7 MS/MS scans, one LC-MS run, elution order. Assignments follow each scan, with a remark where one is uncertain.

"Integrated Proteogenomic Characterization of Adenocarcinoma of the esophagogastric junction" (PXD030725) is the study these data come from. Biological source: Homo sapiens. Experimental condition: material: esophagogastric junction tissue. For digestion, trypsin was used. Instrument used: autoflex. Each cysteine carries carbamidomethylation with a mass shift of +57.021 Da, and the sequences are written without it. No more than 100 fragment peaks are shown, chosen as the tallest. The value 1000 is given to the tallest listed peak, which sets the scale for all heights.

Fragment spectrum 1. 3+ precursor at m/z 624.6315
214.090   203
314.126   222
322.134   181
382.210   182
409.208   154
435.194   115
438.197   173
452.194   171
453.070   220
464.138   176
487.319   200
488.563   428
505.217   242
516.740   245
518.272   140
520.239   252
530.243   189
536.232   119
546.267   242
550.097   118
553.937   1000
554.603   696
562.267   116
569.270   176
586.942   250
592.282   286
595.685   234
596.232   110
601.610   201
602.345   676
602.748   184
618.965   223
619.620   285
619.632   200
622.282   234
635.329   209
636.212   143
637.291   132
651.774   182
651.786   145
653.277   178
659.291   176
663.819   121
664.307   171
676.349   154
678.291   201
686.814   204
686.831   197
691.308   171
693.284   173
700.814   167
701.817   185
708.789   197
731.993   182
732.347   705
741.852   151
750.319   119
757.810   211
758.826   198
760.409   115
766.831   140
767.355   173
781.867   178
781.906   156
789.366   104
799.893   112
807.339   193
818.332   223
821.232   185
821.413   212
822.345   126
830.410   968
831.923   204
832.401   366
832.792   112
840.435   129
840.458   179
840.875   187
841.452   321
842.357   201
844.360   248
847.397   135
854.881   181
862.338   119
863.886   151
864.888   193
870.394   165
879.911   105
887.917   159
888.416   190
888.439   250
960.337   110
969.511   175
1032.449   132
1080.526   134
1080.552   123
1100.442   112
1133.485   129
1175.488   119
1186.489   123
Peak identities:
mz,ion
487.319,y4
602.345,y5 +D
840.458,y7 +TH
969.511,y8 +E
663.819,y11 2+ +NNE
732.347,y12 2+ +H
781.867,y13 2+ +V
830.410,y14 2+ +P
553.937,y14 3+
887.917,y15 2+ +D
592.282,y15 3+
409.208,b4
546.267,b5 +H
452.194,b8 2+ +NNE
1032.449,b9 +E
1133.485,b10 +T
693.284,b12 2+ +HD
1080.526,y9-H2O
821.413,y14-H2O 2+
854.881,b15-NH3 2+
518.272,a5
618.965,precursor-NH3 3+
888.416,y15 2+ isotope
Assignment: PDPVHNNEETHDQVLK (very high, 99%)
Molecular formula: C79H122N24O29; Monoisotopic mass: 1870.8810 Da; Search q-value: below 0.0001; Protein match: Large ribosomal subunit protein mL42 (MRPL42, Q9Y6G3)

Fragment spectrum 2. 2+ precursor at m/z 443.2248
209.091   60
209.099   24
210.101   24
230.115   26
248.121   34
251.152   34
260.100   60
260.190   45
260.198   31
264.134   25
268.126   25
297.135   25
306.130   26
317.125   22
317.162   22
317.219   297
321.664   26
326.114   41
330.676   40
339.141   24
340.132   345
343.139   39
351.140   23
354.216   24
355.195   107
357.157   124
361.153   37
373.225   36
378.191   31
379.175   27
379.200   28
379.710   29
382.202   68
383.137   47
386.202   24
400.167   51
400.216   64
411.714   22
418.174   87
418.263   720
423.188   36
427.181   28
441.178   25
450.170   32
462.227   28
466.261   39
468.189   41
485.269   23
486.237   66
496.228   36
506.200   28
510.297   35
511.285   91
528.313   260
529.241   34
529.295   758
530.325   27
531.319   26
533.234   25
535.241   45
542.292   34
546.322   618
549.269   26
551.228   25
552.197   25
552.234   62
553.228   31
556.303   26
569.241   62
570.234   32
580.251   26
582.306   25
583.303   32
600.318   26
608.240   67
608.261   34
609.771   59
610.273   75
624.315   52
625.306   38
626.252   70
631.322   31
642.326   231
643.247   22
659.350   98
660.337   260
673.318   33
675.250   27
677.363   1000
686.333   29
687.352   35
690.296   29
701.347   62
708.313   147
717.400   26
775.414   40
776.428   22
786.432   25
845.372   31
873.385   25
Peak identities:
mz,ion
260.198,y2 +IK
317.219,y3 +G
418.263,y4 +T
546.322,y5 +Q
677.363,y6 +M
209.091,b2 +(-18.01)-EP
340.132,b3 +M
468.189,b4 +Q
569.241,b5 +T
626.252,b6 +G
528.313,y5-H2O
529.295,y5-NH3
659.350,y6-H2O
660.337,y6-NH3
330.676,y6-NH3 2+
379.200,y7-NH3 2+
551.228,b5-H2O
608.240,b6-H2O
343.139,int. MQT-H2O
357.157,int. PMQ
361.153,int. MQT
400.216,int. QTGI
418.174,int. MQTG
Assignment: (-18.01)-EPMQTGIK (moderate, 70%)

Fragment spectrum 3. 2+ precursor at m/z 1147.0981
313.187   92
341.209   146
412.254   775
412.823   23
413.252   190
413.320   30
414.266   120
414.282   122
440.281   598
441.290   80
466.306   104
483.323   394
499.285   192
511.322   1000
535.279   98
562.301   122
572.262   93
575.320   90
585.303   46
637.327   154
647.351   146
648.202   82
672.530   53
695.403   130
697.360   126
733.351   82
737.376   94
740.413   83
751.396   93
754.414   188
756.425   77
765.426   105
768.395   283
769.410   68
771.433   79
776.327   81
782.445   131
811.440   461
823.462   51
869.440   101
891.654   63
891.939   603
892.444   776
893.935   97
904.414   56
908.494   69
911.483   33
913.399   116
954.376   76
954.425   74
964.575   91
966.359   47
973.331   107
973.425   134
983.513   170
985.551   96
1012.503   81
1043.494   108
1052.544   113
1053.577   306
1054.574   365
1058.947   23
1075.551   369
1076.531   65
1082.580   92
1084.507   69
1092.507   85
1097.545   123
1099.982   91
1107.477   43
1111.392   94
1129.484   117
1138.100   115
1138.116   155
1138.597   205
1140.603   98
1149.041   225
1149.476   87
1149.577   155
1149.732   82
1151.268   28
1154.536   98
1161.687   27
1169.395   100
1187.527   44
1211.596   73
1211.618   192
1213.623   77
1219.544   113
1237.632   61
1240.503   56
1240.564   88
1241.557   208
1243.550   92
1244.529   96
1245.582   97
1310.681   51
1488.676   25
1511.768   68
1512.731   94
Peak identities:
mz,ion
754.414,y8
811.440,y9 +G
1211.618,y15
1511.768,y19
891.939,y22 2+ +PSS
1012.503,y25 2+ +AAV
1097.545,y27 2+ +VA
412.254,b5
511.322,b6 +V
695.403,b8 +PS
782.445,b9 +S
983.513,b12 +GSG
1082.580,b13 +V
1310.681,b17
908.494,b11-H2O
1138.100,precursor-H2O 2+
1138.597,precursor-NH3 2+
313.187,int. VAAA
892.444,y22 2+ isotope
Assignment: VVAAAVPSSGSGVGGGGTAGPGTGGLPR (moderate, 80%)

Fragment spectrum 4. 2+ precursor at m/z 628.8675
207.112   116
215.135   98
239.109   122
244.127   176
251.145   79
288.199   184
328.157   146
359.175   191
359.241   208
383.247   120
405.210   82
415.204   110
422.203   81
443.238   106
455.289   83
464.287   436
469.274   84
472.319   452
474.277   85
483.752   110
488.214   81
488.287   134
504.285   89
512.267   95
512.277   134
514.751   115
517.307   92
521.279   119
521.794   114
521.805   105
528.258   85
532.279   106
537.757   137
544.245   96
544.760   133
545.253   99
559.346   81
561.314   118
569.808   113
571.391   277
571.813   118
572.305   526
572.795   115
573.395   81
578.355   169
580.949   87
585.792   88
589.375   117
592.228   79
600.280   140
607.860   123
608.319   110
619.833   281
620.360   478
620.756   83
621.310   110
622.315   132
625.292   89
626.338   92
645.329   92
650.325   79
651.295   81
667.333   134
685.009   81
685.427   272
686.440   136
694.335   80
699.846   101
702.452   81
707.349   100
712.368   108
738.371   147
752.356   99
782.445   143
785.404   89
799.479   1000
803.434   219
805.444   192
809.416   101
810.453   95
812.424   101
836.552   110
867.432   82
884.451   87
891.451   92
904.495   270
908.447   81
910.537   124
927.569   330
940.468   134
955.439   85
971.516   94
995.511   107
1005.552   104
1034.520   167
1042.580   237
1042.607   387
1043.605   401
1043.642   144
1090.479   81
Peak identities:
mz,ion
288.199,y2 +IR
359.241,y3 +A
472.319,y4 +L
571.391,y5 +V
685.427,y6 +N
799.479,y7 +N
927.569,y8 +K
464.287,y8 2+
1042.607,y9 +D
521.805,y9 2+
578.355,y10 2+ +L
572.305,b5
785.404,b7 +NV
455.289,y4-NH3
782.445,y7-NH3
910.537,y8-NH3
620.360,precursor-NH3 2+
1043.605,y9 isotope
Assignment: TLDKNNVLAIR (very high, 99%)
Molecular formula: C54H97N17O17; Monoisotopic mass: 1255.7248 Da; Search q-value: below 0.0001; Protein match: Olfactomedin-4 (OLFM4, Q6UX06)

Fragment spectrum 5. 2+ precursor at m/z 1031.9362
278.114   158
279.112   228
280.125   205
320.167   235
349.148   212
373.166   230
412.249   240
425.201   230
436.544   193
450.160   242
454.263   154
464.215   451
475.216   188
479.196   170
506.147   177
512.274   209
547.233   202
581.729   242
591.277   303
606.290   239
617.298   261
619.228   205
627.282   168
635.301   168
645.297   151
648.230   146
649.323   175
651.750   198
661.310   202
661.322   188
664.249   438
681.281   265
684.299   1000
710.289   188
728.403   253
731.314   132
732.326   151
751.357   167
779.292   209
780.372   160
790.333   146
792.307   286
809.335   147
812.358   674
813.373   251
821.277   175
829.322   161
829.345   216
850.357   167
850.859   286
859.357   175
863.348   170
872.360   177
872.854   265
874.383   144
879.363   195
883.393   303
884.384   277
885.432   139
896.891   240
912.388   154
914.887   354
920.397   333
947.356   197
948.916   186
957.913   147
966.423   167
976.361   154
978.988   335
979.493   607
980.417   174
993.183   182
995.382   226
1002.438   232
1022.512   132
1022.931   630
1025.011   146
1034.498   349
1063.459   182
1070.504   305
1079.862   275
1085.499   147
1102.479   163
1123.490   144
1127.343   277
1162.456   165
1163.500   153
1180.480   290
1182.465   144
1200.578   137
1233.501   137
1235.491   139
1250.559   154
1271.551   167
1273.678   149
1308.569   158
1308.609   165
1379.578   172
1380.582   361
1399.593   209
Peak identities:
mz,ion
320.167,y3 +LGM
464.215,y5 +GS
627.282,y6 +Y
684.299,y7 +G
812.358,y8 +Q
883.393,y9 +A
1271.551,y13
1399.593,y14 +Q
278.114,b2 +NY
450.160,b4 +DG
664.249,b6 +DV
792.307,b7 +Q
879.363,b8 +S
1180.480,b11 +DSV
1379.578,b13 +AQ
976.361,b9-H2O
1162.456,b11-H2O
1233.501,b12-H2O
1022.931,precursor-H2O 2+
349.148,int. QGY
Assignment: NYDGDVQSDSVAQGYGSLGM (very high, 99%)
Molecular formula: C85H127N23O35S; Monoisotopic mass: 2061.8586 Da; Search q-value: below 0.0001; Protein match: Isocitrate dehydrogenase [NADP] cytoplasmic (IDH1, O75874)

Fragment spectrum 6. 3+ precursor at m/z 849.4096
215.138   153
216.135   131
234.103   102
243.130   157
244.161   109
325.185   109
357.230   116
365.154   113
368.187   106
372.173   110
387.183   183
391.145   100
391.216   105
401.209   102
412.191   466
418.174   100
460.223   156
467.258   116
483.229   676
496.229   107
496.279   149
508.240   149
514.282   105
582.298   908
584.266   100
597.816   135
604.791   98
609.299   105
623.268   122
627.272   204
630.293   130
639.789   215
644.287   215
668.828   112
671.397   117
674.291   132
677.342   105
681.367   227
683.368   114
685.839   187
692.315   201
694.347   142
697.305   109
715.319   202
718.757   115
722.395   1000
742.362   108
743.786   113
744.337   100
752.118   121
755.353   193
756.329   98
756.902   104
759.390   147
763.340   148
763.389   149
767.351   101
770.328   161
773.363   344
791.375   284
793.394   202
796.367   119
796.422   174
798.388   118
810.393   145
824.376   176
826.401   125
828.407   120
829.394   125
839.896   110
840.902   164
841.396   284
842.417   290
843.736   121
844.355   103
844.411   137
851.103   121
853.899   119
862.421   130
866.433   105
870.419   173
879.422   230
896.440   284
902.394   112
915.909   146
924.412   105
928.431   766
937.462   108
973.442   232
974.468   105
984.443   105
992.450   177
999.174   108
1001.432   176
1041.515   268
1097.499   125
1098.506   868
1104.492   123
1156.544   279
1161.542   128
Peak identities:
mz,ion
412.191,y4
483.229,y5 +A
582.298,y6 +V
681.367,y7 +V
841.396,y8 +C
928.431,y9 +S
1041.515,y10 +L
1156.544,y11 +D
685.839,y13 2+ +TL
243.130,b2 +IE
692.315,b7
791.375,b8 +V
862.421,b9 +A
824.376,y8-NH3
674.291,b7-H2O
773.363,b8-H2O
844.411,b9-H2O
973.442,b10-H2O
215.138,a2
843.736,precursor-NH3 3+
391.145,int. ESSS
460.223,int. LSCV
Assignment: IESSSSTVAEGQTLDLSCVVAGQAH (very high, 99%)
Molecular formula: C104H172N30O42S; Monoisotopic mass: 2545.1966 Da; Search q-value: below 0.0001; Protein match: Basement membrane-specific heparan sulfate proteoglycan core protein (HSPG2, P98160)

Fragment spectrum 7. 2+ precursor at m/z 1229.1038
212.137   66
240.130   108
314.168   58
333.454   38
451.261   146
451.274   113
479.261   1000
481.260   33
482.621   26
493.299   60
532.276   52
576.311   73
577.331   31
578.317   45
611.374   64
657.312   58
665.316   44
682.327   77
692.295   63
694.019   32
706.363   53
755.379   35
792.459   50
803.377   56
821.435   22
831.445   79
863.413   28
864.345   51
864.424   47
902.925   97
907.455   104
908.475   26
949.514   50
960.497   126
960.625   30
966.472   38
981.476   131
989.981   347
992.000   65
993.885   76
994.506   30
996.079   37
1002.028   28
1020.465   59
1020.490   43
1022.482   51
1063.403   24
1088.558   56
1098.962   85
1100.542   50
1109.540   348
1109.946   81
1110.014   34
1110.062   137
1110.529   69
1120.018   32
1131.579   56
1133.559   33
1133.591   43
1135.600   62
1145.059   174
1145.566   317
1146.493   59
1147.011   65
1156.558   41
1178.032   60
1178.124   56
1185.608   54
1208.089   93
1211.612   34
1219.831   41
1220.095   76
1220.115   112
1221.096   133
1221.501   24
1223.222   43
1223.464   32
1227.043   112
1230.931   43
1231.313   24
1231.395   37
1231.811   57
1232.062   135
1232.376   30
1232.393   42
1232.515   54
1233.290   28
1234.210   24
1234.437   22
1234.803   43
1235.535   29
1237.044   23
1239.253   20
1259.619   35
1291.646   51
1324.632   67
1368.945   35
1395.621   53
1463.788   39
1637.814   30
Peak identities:
mz,ion
532.276,y4
692.295,y5 +C
1020.490,y9
1133.559,y10 +L
989.981,y19 2+
1109.540,y22 2+ +PAA
1145.059,y23 2+ +A
240.130,b3 +PAA
479.261,b6 +PAA
576.311,b7 +P
907.455,b10 +PFS
994.506,b11 +S
1324.632,b15
981.476,y19-NH3 2+
1100.542,y22-H2O 2+
212.137,a3
1220.095,precursor-H2O 2+
1145.566,y23 2+ isotope
Assignment: PAAPAAPPFSSSSGVLGTGLCELDR (high, 90%)
Molecular formula: C106H169N29O36S; Monoisotopic mass: 2456.2006 Da; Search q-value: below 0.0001; Protein match: Transforming growth factor beta-1-induced transcript 1 protein (TGFB1I1, O43294)